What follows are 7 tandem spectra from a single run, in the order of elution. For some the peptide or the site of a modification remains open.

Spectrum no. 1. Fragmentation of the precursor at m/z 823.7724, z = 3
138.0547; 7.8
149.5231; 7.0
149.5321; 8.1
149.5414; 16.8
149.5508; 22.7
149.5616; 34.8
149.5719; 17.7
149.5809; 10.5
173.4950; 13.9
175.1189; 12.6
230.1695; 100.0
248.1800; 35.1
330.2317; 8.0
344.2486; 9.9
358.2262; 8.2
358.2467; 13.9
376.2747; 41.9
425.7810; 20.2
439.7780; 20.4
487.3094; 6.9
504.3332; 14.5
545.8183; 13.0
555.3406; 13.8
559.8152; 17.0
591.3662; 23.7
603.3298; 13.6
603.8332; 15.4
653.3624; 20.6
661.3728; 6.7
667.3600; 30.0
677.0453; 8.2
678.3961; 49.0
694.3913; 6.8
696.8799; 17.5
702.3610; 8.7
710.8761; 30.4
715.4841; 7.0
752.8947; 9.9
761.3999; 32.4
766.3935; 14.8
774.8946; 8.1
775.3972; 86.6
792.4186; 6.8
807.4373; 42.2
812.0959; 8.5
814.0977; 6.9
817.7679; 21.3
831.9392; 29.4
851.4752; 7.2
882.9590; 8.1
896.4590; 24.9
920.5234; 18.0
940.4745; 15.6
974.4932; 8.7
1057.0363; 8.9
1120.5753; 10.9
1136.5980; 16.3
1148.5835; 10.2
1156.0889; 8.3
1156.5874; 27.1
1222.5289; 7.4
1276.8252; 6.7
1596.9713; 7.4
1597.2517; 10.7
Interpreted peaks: 376.2747 (y(1)), 504.3332 (y(2)), 591.3662 (y(3)), 678.3961 (y(4)), 807.4373 (y(5)), 920.5234 (y(6)), 1136.5980 (y(8)), 358.2262 (b(1)), 715.4841 (b(2)), 358.2467 (b(2)++), 439.7780 (b(3)++), 559.8152 (b(5)++), 603.3298 (b(6)++), 667.3600 (b(7)++), 710.8761 (b(8)++), 775.3972 (b(9)++), 831.9392 (b(10)++), 896.4590 (b(11)++), 487.3094 (y(2)-NH3), 661.3728 (y(4)-NH3), 702.3610 (b(8)-NH3++), 766.3935 (b(9)-H2O++), 974.4932 (b(13)-H2O++), 330.2317 (a(1)), 817.7679 (precursor-H2O+++), 761.3999 (int. K[+229.1629]YE[-18.0106]E), 230.1695 (cleaved tag), 603.8332 (b(6)++ M+1)
Putative peptide: [+229.1629]-QK[+229.1629]YE[-18.0106]ESQSELESSQK[+229.1629] (prob. 0.45); [+229.1629]-QK[+229.1629]YEE[-18.0106]SQSELESSQK[+229.1629] (prob. 0.45)
Positional isomers that this scan does not fully resolve.

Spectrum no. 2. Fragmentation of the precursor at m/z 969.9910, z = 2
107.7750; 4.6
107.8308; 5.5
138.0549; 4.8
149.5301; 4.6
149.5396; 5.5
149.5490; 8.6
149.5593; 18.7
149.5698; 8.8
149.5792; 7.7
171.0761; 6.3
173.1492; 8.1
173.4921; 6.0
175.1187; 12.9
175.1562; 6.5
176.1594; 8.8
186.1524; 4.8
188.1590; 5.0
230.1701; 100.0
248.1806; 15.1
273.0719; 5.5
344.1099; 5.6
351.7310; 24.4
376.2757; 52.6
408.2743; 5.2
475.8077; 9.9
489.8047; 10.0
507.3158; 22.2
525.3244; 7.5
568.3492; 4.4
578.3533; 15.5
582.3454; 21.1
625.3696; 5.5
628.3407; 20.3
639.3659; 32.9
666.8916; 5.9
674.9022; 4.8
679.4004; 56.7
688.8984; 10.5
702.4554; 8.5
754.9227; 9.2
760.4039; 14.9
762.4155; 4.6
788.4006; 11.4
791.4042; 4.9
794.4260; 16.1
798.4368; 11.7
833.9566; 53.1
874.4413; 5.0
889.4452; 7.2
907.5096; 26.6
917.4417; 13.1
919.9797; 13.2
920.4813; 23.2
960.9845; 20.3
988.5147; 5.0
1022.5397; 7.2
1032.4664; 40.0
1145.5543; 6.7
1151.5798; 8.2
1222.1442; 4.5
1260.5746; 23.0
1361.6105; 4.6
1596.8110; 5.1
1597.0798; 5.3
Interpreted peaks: 376.2757 (y(1)), 507.3158 (y(2)), 578.3533 (y(3)), 679.4004 (y(4)), 794.4260 (y(5)), 907.5096 (y(6)), 1022.5397 (y(7)), 1151.5798 (y(8)), 788.4006 (b(5)), 917.4417 (b(6)), 1032.4664 (b(7)), 1145.5543 (b(8)), 1260.5746 (b(9)), 760.4039 (a(5)), 889.4452 (a(6)), 960.9845 (precursor-H2O++), 230.1701 (cleaved tag)
Putative peptide: [+229.1629]-GDASK[+100.0160]EDIDTAMK[+229.1629] (prob. 0.90)

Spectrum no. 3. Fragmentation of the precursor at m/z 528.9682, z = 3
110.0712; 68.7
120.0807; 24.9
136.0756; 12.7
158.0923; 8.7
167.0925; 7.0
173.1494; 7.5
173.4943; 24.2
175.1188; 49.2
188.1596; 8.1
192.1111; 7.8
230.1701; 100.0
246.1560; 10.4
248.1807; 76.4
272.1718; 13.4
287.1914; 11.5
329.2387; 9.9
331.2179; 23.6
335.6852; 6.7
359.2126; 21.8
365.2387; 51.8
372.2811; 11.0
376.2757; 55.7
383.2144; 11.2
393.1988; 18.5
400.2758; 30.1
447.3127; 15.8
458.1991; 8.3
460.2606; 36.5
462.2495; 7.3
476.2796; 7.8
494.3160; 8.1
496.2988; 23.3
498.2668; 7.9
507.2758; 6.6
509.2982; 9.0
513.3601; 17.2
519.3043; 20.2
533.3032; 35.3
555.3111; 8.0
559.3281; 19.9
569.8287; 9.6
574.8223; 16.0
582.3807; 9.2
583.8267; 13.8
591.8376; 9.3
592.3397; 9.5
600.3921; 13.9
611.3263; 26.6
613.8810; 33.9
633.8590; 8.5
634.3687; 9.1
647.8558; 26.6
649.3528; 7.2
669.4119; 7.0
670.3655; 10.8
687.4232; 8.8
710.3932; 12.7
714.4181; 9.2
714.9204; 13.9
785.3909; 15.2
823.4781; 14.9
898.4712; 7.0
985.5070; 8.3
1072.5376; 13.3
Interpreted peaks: 175.1188 (y(1)), 476.2796 (y(4)), 670.3655 (y(5)), 335.6852 (y(5)++), 785.3909 (y(6)), 393.1988 (y(6)++), 898.4712 (y(7)), 985.5070 (y(8)), 1072.5376 (y(9)), 287.1914 (b(1)), 400.2758 (b(2)), 513.3601 (b(3)), 600.3921 (b(4)), 687.4232 (b(5)), 555.3111 (b(8)++), 649.3528 (b(10)++), 158.0923 (y(1)-NH3), 582.3807 (b(4)-H2O), 669.4119 (b(5)-H2O), 372.2811 (a(2)), 110.0712 (Imm-H), 230.1701 (cleaved tag)
Putative peptide: [+229.1629]-GLLSSLDH[+57.0215]TSIR (prob. 0.85)

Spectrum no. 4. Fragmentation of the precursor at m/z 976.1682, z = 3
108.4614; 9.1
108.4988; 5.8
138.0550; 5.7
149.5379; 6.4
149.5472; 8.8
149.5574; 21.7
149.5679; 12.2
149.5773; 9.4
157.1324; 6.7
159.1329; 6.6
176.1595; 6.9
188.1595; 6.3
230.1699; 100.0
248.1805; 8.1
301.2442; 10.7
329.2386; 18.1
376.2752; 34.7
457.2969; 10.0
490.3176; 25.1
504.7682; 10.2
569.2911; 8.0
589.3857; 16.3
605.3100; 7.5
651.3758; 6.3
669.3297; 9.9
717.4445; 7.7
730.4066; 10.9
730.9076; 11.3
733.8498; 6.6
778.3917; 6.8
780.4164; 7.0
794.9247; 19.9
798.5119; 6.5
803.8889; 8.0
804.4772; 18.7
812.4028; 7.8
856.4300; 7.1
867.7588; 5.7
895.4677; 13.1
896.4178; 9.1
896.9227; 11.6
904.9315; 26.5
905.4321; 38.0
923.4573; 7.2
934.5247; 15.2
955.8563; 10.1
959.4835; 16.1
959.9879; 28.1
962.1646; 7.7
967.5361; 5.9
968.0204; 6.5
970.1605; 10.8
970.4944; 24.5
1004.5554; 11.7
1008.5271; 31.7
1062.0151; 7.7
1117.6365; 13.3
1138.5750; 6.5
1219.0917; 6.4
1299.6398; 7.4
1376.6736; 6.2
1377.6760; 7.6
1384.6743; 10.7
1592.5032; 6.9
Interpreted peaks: 376.2752 (y(1)), 490.3176 (y(2)), 589.3857 (y(3)), 717.4445 (y(4)), 804.4772 (y(5)), 1004.5554 (y(7)), 1117.6365 (y(8)), 730.4066 (y(11)++), 794.9247 (y(12)++), 959.4835 (y(15)++), 1299.6398 (y(20)++), 329.2386 (b(1)), 457.2969 (b(2)), 1138.5750 (b(7)), 605.3100 (b(8)++), 812.4028 (b(11)++), 905.4321 (b(13)++), 1062.0151 (b(16)++), 1219.0917 (b(19)++), 803.8889 (b(11)-NH3++), 896.4178 (b(13)-H2O++), 896.9227 (b(13)-NH3++), 301.2442 (a(1)), 970.1605 (precursor-H2O+++), 970.4944 (precursor-NH3+++), 230.1699 (cleaved tag), 730.9076 (y(11)++ M+1), 959.9879 (y(15)++ M+1)
Putative peptide: [+229.1629]-VQHE[+43.9898]LEEAEERADIAESQVNK[+229.1629] (prob. 0.35); [+229.1629]-VQHELE[+43.9898]EAEERADIAESQVNK[+229.1629] (prob. 0.35); [+229.1629]-VQHELEE[+43.9898]AEERADIAESQVNK[+229.1629] (prob. 0.10)
Positional isomers that this scan does not fully resolve.

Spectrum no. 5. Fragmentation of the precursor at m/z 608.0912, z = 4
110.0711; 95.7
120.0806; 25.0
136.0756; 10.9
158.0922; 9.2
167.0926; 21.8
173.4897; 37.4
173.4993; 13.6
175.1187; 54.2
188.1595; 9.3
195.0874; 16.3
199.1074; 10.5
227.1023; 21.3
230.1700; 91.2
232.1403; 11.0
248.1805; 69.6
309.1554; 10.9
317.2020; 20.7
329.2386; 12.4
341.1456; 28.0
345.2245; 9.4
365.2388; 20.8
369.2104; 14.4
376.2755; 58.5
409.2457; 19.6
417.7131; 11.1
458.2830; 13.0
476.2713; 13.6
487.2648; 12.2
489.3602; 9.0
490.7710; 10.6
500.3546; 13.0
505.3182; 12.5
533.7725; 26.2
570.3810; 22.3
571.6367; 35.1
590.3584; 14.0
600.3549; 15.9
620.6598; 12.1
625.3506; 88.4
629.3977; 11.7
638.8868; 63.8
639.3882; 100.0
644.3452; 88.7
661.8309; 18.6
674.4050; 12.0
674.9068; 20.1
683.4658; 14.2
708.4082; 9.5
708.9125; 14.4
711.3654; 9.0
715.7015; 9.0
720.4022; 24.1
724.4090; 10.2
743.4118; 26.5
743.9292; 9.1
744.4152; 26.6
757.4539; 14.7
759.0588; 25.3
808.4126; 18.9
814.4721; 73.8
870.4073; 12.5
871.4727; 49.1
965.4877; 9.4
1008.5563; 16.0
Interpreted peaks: 175.1187 (y(1)), 724.4090 (y(8)), 871.4727 (y(9)), 708.9125 (b(8)++), 744.4152 (b(9)++), 1008.5563 (b(15)++), 158.0922 (y(1)-NH3), 120.0806 (Imm-F), 230.1700 (cleaved tag)
Putative peptide: [+229.1629]-K[+229.1629]VLETEEQ[+0.9840]AAFPVGGAAPR (prob. 0.35); [+229.1629]-K[+229.1629]VLETEEQAAFPVGGAAPR selected as M+1 (prob. 0.10)
Deamidation and a 13C precursor both add about 1 Da.

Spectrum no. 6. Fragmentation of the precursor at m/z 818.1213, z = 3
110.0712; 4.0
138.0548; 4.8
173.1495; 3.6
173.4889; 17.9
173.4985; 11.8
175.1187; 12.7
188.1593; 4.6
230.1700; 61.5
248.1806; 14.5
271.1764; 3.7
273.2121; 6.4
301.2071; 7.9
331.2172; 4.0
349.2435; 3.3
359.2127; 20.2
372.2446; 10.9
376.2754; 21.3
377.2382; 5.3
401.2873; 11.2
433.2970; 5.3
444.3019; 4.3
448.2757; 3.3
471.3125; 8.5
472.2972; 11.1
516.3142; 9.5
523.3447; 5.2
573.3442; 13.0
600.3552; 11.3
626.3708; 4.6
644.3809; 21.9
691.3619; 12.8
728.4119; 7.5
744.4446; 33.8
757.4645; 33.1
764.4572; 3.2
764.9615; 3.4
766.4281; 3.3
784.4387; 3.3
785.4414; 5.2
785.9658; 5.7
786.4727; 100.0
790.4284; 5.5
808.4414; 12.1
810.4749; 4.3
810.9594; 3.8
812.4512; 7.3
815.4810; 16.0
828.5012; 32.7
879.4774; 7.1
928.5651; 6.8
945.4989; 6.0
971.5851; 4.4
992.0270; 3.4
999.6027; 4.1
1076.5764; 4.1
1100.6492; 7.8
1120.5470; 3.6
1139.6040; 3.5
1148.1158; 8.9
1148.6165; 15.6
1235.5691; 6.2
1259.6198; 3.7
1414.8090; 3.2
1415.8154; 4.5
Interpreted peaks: 376.2754 (y(1)), 523.3447 (y(2)), 766.4281 (y(4)), 1076.5764 (y(14)++), 301.2071 (b(1)), 372.2446 (b(2)), 471.3125 (b(3)), 600.3552 (b(4)), 728.4119 (b(5)), 273.2121 (a(1)), 812.4512 (precursor-NH3+++), 230.1700 (cleaved tag)
Putative peptide: [+229.1629]-AAVEQLTEEQ[+0.9840]K[+229.1629]NEFK[+229.1629] (prob. 0.60); [+229.1629]-AAVEQLTEEQK[+229.1629]NEFK[+229.1629] selected as M+1 (prob. 0.05)
Deamidation and a 13C precursor both add about 1 Da.

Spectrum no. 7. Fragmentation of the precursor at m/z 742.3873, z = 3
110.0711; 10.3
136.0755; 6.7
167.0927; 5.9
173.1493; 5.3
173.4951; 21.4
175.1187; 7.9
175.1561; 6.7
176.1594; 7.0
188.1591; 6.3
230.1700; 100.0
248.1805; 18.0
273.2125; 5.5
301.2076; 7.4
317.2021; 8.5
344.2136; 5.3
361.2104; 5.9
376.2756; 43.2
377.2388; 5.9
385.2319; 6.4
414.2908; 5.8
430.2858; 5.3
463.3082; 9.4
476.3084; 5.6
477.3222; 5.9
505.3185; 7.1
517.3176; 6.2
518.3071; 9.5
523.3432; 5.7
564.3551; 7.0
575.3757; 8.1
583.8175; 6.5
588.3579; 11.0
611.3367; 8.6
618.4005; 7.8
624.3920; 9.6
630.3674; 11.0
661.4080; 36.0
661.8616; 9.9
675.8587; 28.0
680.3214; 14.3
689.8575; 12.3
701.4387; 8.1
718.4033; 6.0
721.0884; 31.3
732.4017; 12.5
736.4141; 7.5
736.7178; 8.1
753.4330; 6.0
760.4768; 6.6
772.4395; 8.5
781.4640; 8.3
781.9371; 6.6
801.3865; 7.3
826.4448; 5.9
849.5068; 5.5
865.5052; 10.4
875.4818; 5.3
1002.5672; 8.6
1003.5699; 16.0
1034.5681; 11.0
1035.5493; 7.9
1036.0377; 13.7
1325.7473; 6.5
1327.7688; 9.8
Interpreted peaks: 376.2756 (y(1)), 523.3432 (y(2)), 624.3920 (y(3)), 753.4330 (y(4)), 344.2136 (b(1)), 680.3214 (b(9)++), 801.3865 (b(11)++), 736.4141 (y(4)-NH3), 736.7178 (precursor-NH3+++), 110.0711 (Imm-H), 136.0755 (Imm-Y), 230.1700 (cleaved tag)
Putative peptide: [+229.1629]-NAYEESLEH[+57.0215]LETFK[+229.1629] (prob. 0.25); [+229.1629]-NAYEE[+57.0215]SLEHLETFK[+229.1629] (prob. 0.15); [+229.1629]-NAYE[+57.0215]ESLEHLETFK[+229.1629] (prob. 0.15); [+229.1629]-NAYEESLE[+57.0215]HLETFK[+229.1629] (prob. 0.15)
Positional isomers that this scan does not fully resolve.

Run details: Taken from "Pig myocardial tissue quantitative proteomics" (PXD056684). Biological source: Sus scrofa domesticus. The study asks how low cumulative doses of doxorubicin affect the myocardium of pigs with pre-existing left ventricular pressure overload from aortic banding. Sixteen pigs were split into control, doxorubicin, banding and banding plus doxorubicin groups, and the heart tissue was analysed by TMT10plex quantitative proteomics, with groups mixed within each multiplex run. The sample: strain: Large White; material: myocardial tissue. Digestion protease: trypsin. Spectra from Orbitrap Fusion, fragmentation method HCD.